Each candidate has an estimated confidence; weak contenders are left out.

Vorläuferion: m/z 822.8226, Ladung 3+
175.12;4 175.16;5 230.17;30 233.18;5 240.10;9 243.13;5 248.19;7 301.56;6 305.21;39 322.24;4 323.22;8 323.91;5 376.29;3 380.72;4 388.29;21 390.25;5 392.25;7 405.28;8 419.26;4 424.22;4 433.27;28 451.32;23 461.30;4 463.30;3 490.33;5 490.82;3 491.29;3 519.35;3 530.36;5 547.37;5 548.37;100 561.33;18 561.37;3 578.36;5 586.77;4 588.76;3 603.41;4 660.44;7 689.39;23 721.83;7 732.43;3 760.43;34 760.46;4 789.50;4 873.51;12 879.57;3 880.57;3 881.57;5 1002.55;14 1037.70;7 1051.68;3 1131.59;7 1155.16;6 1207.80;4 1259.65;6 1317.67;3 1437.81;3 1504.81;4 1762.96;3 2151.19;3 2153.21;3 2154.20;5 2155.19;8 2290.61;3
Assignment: [TMTpro]-QQQALEEQGLGK[TMTpro]PK[TMTpro]
Reliability: 99%
Chemical formula: C90[13C]21H187N23[15N]6O32
Explained intensity: 60%
Observed mass: 2465.446 Da
Peak identities: LE internal = 243.13, whole tag = 305.21, a1+ = 405.28, b1+ = 433.27, y1+ = 451.32, GK[TMTpro] internal = 490.33, y4++ = 519.35, y2-H2O+ = 530.36, y2+ = 548.37, b2+ = 561.33, LGK[TMTpro] internal = 603.41, GLGK[TMTpro] internal = 660.44, b3+ = 689.39, a4+ = 732.43, b4+ = 760.43, b5+ = 873.51, b6+ = 1002.55, y4+ = 1037.70, b7+ = 1131.59, y6+ = 1207.80, b8+ = 1259.65

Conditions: The specimen is from Rattus norvegicus. Conditions of this sample: material: whole brain. Proteins were subjected to digestion with trypsin. Instrument: Orbitrap Fusion (fragmentation by HCD).